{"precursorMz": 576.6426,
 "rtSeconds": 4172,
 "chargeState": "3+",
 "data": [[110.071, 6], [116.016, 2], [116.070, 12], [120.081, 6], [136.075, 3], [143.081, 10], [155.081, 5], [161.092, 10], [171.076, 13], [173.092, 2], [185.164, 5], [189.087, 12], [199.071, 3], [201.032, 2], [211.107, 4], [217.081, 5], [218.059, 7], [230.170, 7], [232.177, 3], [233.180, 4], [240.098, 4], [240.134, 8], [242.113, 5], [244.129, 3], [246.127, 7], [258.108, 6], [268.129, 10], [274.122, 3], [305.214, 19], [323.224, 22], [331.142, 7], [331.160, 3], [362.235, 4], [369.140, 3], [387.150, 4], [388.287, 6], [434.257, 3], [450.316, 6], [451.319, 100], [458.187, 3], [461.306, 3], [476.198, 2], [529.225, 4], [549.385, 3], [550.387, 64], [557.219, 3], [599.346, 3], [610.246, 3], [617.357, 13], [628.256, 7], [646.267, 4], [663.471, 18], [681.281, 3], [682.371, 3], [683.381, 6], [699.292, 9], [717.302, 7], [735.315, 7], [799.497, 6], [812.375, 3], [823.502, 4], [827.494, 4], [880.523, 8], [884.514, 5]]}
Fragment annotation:
  451.319 y1
  550.387 y2
  663.471 y3
  823.502 y4
  880.523 y5
  189.087 b2
  735.315 b8
  171.076 b2-H2O
  258.108 b3-H2O
  387.150 b4-H2O
  646.267 b7-H2O
  717.302 b8-H2O
  161.092 a2
  143.081 int(AA)
  155.081 int(TA-H2O)
  173.092 int(TA)
  199.071 int(SE-H2O)
  217.081 int(SE)
  218.059 int(GC[Carbamidomethyl])
  244.129 int(TAA)
  246.127 int(C[Carbamidomethyl]L-CO)
  274.122 int(C[Carbamidomethyl]L)
  331.142 int(LGC[Carbamidomethyl])
  331.160 int(STAA)
  305.214 tag ion
Sequences that fit:
1) STSESTAALGC[Carbamidomethyl]LVK[TMTpro]: 0.99
Calculated mass: 1726.9096 Da
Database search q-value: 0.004
Order not shown by the fragments: S1-T2, S3-A8

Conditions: Sample species: Homo sapiens. Peptides were produced with trypsin as the protease. MS instrument: Orbitrap Exploris 480 | fragmentation: HCD.